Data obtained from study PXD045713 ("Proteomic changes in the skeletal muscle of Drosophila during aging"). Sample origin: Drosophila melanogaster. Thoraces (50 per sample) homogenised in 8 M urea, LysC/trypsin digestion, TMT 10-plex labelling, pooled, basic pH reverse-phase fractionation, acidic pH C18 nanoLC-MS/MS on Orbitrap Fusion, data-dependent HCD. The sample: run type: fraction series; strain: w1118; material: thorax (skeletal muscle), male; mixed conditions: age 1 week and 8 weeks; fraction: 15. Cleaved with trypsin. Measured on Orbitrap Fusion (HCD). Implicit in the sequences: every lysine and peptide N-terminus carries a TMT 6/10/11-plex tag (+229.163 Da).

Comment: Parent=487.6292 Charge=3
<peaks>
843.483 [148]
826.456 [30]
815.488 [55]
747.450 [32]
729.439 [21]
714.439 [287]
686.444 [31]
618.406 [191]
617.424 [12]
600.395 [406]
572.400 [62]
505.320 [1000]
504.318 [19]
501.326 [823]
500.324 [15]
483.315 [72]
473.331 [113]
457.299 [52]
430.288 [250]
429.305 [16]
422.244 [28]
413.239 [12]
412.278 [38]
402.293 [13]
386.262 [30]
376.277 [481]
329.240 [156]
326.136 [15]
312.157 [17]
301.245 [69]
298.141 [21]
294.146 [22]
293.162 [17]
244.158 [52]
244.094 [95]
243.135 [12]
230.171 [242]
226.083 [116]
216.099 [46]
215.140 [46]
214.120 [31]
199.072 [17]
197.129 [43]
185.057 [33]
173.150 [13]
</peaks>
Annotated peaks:
y1 +K 376.277
y2 +E 505.320
y3 +L 618.406
y4 +E 747.450
b1 +V 329.240
b2 +T 430.288
b5 +LNG 714.439
b6 +E 843.483
y2-H2O++ 244.158
y3-H2O 600.395
y4-H2O 729.439
b2-H2O 412.278
b6-NH3 826.456
a1 301.245
a2 402.293
a5 686.444
a6 815.488
internal TL-H2O 197.129
internal TL 215.140
internal EL 243.135
whole tag 230.171
Possible peptides:
1) VTLNGELEK, 95%
PTMs: only the fixed ones
Monoisotopic mass: 1459.8652 Da
Share of listed intensity explained: 68%
Bond coverage: 6 of 8
Source protein: SMC2 (glu, B1PGD2)
Location: 138-146
Taxon: Drosophila melanogaster
Observed mass: 1459.866 Da
Order not shown by the fragments: L3-G5